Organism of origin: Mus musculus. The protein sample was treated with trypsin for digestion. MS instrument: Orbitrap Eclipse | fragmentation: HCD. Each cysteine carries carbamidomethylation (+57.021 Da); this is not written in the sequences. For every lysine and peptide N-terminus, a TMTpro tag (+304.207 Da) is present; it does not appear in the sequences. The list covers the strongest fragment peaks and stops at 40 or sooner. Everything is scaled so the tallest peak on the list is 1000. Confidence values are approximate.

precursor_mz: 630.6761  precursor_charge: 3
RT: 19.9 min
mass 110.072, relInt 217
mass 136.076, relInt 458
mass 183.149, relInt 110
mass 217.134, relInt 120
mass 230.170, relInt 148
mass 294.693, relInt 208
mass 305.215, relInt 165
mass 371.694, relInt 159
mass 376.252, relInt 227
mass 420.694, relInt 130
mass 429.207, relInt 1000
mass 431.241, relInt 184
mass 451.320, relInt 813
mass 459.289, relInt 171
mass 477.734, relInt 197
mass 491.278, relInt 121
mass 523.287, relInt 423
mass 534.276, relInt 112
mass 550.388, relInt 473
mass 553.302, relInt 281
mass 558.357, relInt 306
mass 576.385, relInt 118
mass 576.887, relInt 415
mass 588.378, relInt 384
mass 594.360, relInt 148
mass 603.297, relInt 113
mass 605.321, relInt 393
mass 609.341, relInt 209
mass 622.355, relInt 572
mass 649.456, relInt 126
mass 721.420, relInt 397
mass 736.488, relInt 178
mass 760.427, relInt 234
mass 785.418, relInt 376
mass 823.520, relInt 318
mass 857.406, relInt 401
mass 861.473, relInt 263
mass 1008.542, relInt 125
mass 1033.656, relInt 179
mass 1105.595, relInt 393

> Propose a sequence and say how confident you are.
AM(ox)VYPFTGDHK
Confidence: confident

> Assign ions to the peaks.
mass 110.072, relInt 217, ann imm H
mass 136.076, relInt 458, ann imm Y
mass 183.149, relInt 110, ann none
mass 217.134, relInt 120, ann none
mass 230.170, relInt 148, ann none
mass 294.693, relInt 208, ann y_2++
mass 305.215, relInt 165, ann cleaved tag
mass 371.694, relInt 159, ann none
mass 376.252, relInt 227, ann b_1+
mass 420.694, relInt 130, ann none
mass 429.207, relInt 1000, ann none
mass 431.241, relInt 184, ann y_5++
mass 451.320, relInt 813, ann y_1+
mass 459.289, relInt 171, ann b_2-CH4SO+
mass 477.734, relInt 197, ann none
mass 491.278, relInt 121, ann none
mass 523.287, relInt 423, ann b_2+
mass 534.276, relInt 112, ann none
mass 550.388, relInt 473, ann none
mass 553.302, relInt 281, ann y_7++
mass 558.357, relInt 306, ann b_3-CH4SO+
mass 576.385, relInt 118, ann none
mass 576.887, relInt 415, ann none
mass 588.378, relInt 384, ann y_2+
mass 594.360, relInt 148, ann a_3+
mass 603.297, relInt 113, ann none
mass 605.321, relInt 393, ann none
mass 609.341, relInt 209, ann prec-CH4SO+++
mass 622.355, relInt 572, ann b_3+
mass 649.456, relInt 126, ann none
mass 721.420, relInt 397, ann b_4-CH4SO+
mass 736.488, relInt 178, ann none
mass 760.427, relInt 234, ann y_4+
mass 785.418, relInt 376, ann b_4+
mass 823.520, relInt 318, ann none
mass 857.406, relInt 401, ann none
mass 861.473, relInt 263, ann y_5+
mass 1008.542, relInt 125, ann y_6+
mass 1033.656, relInt 179, ann none
mass 1105.595, relInt 393, ann y_7+